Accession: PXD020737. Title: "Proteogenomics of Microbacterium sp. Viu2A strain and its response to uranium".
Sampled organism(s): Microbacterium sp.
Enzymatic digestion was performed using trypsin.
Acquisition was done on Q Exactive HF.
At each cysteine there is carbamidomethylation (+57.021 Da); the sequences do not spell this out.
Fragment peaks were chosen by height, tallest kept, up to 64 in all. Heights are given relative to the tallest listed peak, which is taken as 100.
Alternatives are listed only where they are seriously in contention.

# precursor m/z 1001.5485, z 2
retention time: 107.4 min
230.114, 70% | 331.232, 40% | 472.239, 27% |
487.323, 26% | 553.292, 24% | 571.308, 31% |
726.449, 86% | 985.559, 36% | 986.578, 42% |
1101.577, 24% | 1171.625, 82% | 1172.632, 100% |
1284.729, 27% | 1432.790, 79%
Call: SAAIEVFLADGTTPAAGVALK - fairly confident
Formula: C90H148N22O29
Precursor error: +2.1 ppm
Share of listed intensity explained: 79%
Cleavages seen: 9 of 20
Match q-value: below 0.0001
Source protein: Htaa domain-containing protein (F6W70_11720, A0AAD3X0I5)
Residues: 202-222
Precursor neutral mass: 2001.082 Da
Residues the ladder does not order: S1-A3, I4-E5, A9-D10, G11-T13, P14-A16, G17-V18, A19-K21
Fragment matches: 230.114 b3; 331.232 y3; 472.239 b5; 487.323 y5; 553.292 b6-H2O; 571.308 b6; 726.449 y8; 985.559 y11; 1171.625 y13; 1172.632 y13 iso1; 1284.729 y14